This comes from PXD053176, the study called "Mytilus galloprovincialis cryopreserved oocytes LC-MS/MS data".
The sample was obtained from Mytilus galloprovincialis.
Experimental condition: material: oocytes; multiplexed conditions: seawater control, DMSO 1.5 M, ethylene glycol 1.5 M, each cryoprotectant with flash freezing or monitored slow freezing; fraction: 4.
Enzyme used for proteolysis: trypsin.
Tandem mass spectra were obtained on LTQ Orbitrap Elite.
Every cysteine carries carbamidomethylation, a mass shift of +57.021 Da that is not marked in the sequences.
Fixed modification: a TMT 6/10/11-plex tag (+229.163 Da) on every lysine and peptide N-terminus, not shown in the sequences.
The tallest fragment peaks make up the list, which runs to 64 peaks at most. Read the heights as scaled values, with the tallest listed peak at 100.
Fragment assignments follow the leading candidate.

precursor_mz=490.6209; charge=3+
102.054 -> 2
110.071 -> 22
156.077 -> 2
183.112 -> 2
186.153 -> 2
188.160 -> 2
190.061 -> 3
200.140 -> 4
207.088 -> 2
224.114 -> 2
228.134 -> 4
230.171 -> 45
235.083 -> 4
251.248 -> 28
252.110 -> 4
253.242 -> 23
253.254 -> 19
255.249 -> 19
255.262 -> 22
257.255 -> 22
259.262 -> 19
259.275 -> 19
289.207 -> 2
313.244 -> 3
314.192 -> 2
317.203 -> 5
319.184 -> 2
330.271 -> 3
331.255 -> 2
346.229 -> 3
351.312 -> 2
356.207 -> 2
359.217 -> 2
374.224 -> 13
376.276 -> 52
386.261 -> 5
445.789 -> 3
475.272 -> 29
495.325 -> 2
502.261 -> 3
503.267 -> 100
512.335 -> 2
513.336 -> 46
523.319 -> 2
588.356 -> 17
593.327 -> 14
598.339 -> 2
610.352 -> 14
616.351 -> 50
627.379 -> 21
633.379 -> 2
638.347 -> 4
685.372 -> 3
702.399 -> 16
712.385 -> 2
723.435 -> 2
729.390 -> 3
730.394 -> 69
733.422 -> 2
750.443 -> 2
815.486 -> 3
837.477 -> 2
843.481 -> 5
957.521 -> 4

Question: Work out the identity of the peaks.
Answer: 376.28 is y1 +K, 513.34 is y2 +H, 627.38 is y3 +N, 314.19 is y3^2+, 317.20 is b1 +S, 374.22 is b2 +G, 503.27 is b3 +E, 616.35 is b4 +L, 730.39 is b5 +N, 843.48 is b6 +I, 957.52 is b7 +N, 495.33 is y2-18, 610.35 is y3-17, 723.44 is y4-17, 837.48 is y5-17, 598.34 is b4-18, 712.39 is b5-18, 289.21 is a1, 346.23 is a2, 475.27 is a3, 588.36 is a4, 702.40 is a5, 815.49 is a6, 200.14 is LN-28 internal, 224.11 is NH-28 internal, 228.13 is LN internal, 252.11 is NH internal, 102.05 is immonium E, 110.07 is immonium H, 230.17 is whole tag

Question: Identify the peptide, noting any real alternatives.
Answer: SGELNINHK [high, 99%]

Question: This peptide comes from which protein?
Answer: Vitellinogen open beta-sheet domain-containing protein (MGAL_10B011716, A0A8B6HL13), residues 1870 to 1878 (other genes whose proteins hold it: 1).

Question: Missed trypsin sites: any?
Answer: No missed sites.

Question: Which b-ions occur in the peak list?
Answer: b1, b2, b3, b4, b5, b6 and b7.